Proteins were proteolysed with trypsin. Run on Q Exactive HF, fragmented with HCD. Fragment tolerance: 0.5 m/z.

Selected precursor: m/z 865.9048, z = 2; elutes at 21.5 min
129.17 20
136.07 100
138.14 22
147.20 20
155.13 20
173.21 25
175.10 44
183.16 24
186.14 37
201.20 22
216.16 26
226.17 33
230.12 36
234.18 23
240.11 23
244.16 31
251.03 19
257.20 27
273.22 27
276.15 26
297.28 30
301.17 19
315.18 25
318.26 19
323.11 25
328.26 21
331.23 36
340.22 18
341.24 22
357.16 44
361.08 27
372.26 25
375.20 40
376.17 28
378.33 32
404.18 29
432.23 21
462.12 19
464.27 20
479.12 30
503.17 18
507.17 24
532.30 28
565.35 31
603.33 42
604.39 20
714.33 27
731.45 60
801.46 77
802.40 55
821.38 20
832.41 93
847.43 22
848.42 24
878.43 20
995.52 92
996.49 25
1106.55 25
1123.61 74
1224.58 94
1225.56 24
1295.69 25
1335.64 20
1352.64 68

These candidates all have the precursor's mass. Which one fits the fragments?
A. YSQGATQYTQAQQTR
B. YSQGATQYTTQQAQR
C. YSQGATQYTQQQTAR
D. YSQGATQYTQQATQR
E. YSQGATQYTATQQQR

Answer: A, YSQGATQYTQAQQTR. A count of matched b and y ions gives 14 for A, 10 for B, 11 for C, 12 for D and 10 for E.

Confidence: very strong, 99%
Fragment annotation: 1224.58 y10 | 832.41 y7 | 995.52 y8 | 1123.61 y9 | 1352.64 y12 | 731.45 y6 | 175.10 y1 | 603.33 y5 | 404.18 y3 | 532.30 y4 | 361.08 b3-H2O | 714.33 y6-NH3 | 276.15 y2 | 996.49 y8 13C | 1106.55 y9-NH3 | 1295.69 y11 | 507.17 b5 | 1225.56 y10 13C | 1335.64 y12-NH3 | 604.39 y5 13C | 251.03 b2